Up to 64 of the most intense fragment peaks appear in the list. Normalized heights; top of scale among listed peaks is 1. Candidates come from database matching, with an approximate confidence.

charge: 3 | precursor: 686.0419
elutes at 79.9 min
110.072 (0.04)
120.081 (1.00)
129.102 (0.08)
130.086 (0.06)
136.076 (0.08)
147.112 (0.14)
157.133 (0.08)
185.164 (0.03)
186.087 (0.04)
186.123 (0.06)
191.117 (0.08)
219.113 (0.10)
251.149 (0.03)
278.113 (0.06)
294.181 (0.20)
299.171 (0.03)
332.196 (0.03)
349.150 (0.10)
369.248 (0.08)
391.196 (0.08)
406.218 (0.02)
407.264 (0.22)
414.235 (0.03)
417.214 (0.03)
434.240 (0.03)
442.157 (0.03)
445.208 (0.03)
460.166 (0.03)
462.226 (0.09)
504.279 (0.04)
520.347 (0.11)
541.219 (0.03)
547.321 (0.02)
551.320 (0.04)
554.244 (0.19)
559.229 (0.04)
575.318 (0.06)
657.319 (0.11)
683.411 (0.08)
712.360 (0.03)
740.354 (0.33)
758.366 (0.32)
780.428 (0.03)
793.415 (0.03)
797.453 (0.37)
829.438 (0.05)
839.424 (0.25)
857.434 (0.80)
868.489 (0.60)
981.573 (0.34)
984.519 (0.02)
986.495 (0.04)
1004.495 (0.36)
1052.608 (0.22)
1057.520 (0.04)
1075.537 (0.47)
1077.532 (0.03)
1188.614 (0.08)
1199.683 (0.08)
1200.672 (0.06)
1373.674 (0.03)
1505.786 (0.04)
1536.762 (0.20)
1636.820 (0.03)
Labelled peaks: imm F = 120.081, b7 = 857.434, y7 = 868.489, b9 = 1075.537, y6 = 797.453, b8 = 1004.495, y8 = 981.573, b6-H2O = 740.354, b6 = 758.366, b7-H2O = 839.424, y3 = 407.264, y9 = 1052.608, y2 = 294.181, b13 = 1536.762, y1 = 147.112, y4 = 520.347, b5 = 657.319, int(FA) = 219.113, int(ANY) = 349.150, y1-H2O = 129.102, y10 = 1199.683, int(NYI) = 391.196, imm Y = 136.076, b10 = 1188.614, int(FA-CO) = 191.117, y5 = 683.411, y1-NH3 = 130.086, b1 = 186.123, int(NY) = 278.113, a7 = 829.438, int(AN) = 186.087, b8-H2O = 986.495, int(NYIL) = 504.279, b9-H2O = 1057.520, int(LAN) = 299.171, int(DQDT) = 460.166, b3 = 414.235, y6-NH3 = 780.428, int(FAL) = 332.196
Candidates, best first:
* [Carbamidomethyl]-KLDQDTVFALANYILFK, probability 60%
* K[Carbamidomethyl]LDQDTVFALANYILFK, probability 25%

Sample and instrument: The sample comes from Mus musculus. The study characterises the proteins secreted by mouse placental endocrine (junctional zone) trophoblasts to build a placental secretome map and find candidate biomarkers of pregnancy complications. Conditioned media and cells of primary trophoblast cultures, FACS-sorted endocrine trophoblasts, and plasma from pregnant and non-pregnant mice were analysed by LC-MS/MS. Digested with trypsin. Instrument | Q Exactive.